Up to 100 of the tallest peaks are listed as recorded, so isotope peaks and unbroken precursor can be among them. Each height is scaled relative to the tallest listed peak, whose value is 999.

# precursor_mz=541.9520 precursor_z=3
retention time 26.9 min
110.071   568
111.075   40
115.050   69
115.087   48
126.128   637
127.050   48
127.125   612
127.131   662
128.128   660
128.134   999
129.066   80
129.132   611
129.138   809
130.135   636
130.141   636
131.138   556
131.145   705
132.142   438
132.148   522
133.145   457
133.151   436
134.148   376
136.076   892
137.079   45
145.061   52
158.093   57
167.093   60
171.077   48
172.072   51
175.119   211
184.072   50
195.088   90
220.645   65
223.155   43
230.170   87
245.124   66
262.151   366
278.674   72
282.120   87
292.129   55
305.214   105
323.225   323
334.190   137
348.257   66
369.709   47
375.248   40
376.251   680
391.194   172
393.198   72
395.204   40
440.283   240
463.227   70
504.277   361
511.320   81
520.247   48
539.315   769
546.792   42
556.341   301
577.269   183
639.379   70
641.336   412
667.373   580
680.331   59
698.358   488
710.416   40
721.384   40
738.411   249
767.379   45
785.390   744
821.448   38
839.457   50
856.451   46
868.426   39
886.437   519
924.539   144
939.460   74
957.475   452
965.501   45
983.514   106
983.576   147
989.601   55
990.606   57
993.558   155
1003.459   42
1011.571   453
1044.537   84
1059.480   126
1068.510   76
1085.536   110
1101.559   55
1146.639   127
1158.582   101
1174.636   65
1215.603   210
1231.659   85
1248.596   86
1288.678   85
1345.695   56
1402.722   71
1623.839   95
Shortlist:
1) (+304.21)-AYQATSGHLESR | secure, 99%
Mods: a TMTpro tag on the N-terminus; Chemical formula: C63[13C]7H111N19[15N]2O23; Bond coverage: 11 of 11; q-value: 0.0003; Stretches of unproven order: none
What each peak is: 110.071 (imm(H)) | 111.075 (imm(H) isotope) | 126.128 (tag reporter) | 127.050 (SG-18 internal) | 127.125 (tag reporter) | 127.131 (tag reporter) | 128.128 (tag reporter) | 128.134 (tag reporter) | 129.132 (tag reporter) | 129.138 (tag reporter) | 130.135 (tag reporter) | 130.141 (tag reporter) | 131.138 (tag reporter) | 131.145 (tag reporter) | 132.142 (tag reporter) | 132.148 (tag reporter) | 133.145 (tag reporter) | 133.151 (tag reporter) | 134.148 (tag reporter) | 136.076 (imm(Y)) | 137.079 (imm(Y) isotope) | 145.061 (SG internal) | 158.093 (y1-17) | 167.093 (GH-28 internal) | 175.119 (y1) | 195.088 (GH internal) | 245.124 (y2-17) | 262.151 (y2) | 282.120 (SGH internal) | 292.129 (YQ internal) | 305.214 (cleaved tag) | 348.257 (a1) | 376.251 (b1) | 391.194 (y3) | 393.198 (y7(2+)) | 395.204 (SGHL internal) | 504.277 (y4) | 511.320 (a2) | 539.315 (b2) | 639.379 (a3) | 641.336 (y5) | 667.373 (b3) | 698.358 (y6) | 710.416 (a4) | 721.384 (b4-17) | 738.411 (b4) | 767.379 (y7-18) | 785.390 (y7) | 821.448 (b5-18) | 839.457 (b5) | 868.426 (y8-18) | 886.437 (y8) | 939.460 (y9-18) | 957.475 (y9) | 965.501 (b7-18) | 983.514 (b7) | 1068.510 (y10-17) | 1085.536 (y10) | 1248.596 (y11) | 1623.839 (p)

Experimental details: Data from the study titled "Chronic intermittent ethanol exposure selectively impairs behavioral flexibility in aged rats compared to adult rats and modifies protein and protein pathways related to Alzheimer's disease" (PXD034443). Origin (species): Rattus norvegicus. Recorded for this sample: material: hippocampus; time: young adult (8 weeks old at start); tmt mix: ethanol gavage and water gavage rats; fraction: 19. Digestion was done with trypsin. Acquired on Q Exactive HF.